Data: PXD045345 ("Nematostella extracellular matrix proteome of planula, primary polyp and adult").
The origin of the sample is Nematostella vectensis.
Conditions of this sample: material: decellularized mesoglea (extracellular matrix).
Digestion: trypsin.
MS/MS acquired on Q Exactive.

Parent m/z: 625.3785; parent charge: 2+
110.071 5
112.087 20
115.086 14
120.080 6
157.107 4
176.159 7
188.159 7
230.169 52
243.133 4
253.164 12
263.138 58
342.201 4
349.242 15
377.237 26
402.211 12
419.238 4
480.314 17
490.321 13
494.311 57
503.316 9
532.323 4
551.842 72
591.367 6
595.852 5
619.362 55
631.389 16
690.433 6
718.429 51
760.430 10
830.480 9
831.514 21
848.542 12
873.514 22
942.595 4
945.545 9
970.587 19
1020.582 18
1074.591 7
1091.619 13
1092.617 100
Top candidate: [TMT6plex]-FLEVLRPF
Match probability: 99%
Calculated monoisotopic mass: 1248.7433 Da
Precursor mass error: -0.7 ppm
Intensity explained: 60%
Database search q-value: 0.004
Protein match: Translocon Sec61/SecY plug domain-containing protein (NEMVEDRAFT_v1g190623, A7SJW4)
Residues: 5-12
Species: Nematostella vectensis
Peptide ends: one end was not made by the enzyme
Order taken from the database: P7-F8
Interpreted peaks:
y2 263.14
y3 419.24
y4 532.32
y5 631.39
y6 760.43
y7 873.51
b1 377.24
b2 490.32
b3 619.36
b4 718.43
b5 831.51
b6^2+ 494.31
y3-17 402.21
b6-17 970.59
a1 349.24
a3 591.37
a4 690.43
int(LE) 243.13
int(LEV) 342.20
immonium R-17 112.09
immonium F 120.08
cleaved tag 230.17